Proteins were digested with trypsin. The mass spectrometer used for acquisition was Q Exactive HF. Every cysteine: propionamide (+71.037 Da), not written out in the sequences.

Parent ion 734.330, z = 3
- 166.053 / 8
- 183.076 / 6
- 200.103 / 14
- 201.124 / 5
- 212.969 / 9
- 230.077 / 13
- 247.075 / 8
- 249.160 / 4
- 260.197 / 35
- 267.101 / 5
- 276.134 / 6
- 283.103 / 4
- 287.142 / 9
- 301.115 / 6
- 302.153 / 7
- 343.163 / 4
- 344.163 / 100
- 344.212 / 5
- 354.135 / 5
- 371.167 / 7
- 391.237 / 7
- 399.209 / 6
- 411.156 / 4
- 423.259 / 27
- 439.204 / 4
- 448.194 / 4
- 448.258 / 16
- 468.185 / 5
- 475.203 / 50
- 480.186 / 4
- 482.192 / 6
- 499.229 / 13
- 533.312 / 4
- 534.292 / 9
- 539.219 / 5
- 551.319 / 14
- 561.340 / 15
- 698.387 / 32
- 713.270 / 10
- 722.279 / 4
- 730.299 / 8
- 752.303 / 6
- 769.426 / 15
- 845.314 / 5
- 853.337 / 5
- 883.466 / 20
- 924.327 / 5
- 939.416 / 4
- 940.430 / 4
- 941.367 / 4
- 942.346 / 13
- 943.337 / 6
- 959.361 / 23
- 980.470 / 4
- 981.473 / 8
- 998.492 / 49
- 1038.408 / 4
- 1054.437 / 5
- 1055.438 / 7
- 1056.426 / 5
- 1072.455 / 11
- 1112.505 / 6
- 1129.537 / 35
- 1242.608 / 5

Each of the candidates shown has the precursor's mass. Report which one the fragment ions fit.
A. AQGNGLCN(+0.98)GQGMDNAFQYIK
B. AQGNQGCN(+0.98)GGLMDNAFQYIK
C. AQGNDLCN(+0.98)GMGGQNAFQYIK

Answer: B (AQGNQGCN(+0.98)GGLMDNAFQYIK).

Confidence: 98%
Marked peaks: [(260.197, "y2"), (423.259, "y3"), (551.319, "y4"), (698.387, "y5"), (769.426, "y6"), (883.466, "y7"), (998.492, "y8"), (1129.537, "y9"), (1242.608, "y10"), (200.103, "b2"), (371.167, "b4"), (499.229, "b5"), (730.299, "b7"), (845.314, "b8"), (959.361, "b10"), (1072.455, "b11"), (533.312, "y4-18"), (534.292, "y4-17"), (981.473, "y8-17"), (1112.505, "y9-17"), (183.076, "b2-17"), (539.219, "b6-17"), (713.270, "b7-17"), (942.346, "b10-17"), (1054.437, "b11-18"), (230.077, "int DN"), (247.075, "int MD"), (276.134, "int FQ"), (301.115, "int DNA"), (302.153, "int GLM"), (343.163, "int N(+0.98)GGL")]